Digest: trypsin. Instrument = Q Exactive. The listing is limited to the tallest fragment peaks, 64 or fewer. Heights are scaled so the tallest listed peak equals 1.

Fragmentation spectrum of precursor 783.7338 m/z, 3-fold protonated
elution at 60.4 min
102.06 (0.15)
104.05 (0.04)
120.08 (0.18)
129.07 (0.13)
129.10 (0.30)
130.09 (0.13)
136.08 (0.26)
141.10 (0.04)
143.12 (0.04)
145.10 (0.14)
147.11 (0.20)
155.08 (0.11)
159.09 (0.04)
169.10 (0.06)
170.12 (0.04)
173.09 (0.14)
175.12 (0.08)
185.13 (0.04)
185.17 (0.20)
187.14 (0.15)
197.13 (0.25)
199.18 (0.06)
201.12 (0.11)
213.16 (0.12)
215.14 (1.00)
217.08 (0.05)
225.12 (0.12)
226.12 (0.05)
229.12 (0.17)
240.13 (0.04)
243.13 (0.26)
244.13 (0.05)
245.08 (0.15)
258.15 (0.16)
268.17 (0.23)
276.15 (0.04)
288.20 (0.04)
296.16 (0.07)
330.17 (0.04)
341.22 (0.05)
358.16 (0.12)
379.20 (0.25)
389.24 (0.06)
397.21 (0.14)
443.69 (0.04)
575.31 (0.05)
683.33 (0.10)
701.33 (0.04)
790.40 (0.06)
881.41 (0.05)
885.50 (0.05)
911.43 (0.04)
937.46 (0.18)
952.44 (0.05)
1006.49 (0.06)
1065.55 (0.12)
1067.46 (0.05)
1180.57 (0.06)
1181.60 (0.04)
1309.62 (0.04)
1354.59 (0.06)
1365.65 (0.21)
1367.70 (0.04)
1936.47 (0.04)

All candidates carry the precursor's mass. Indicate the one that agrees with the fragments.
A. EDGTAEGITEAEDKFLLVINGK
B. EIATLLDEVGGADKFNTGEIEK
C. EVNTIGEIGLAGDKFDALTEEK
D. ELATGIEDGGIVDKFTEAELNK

Choose B, EIATLLDEVGGADKFNTGEIEK. Looking at matched b and y ions, we get 2 for A, 12 for B, 4 for C and 2 for D.

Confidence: 0.99
Assignments:
147.11 → y1
276.15 → y2
389.24 → y3
575.31 → y5
790.40 → y7
937.46 → y8
1065.55 → y9
1180.57 → y10
1365.65 → y13
683.33 → y13^2
911.43 → y17^2
243.13 → b2
129.10 → y1-18
130.09 → y1-17
258.15 → y2-18
330.17 → y6-17^2
225.12 → b2-18
296.16 → b3-18
397.21 → b4-18
102.06 → a1
215.14 → a2
129.07 → internal GA
145.10 → internal AT-28
155.08 → internal AT-18
173.09 → internal AT
185.13 → internal IA
201.12 → internal LD-28
217.08 → internal DE-28
229.12 → internal LD
244.13 → internal DK
245.08 → internal DE
358.16 → internal LDE
120.08 → immonium F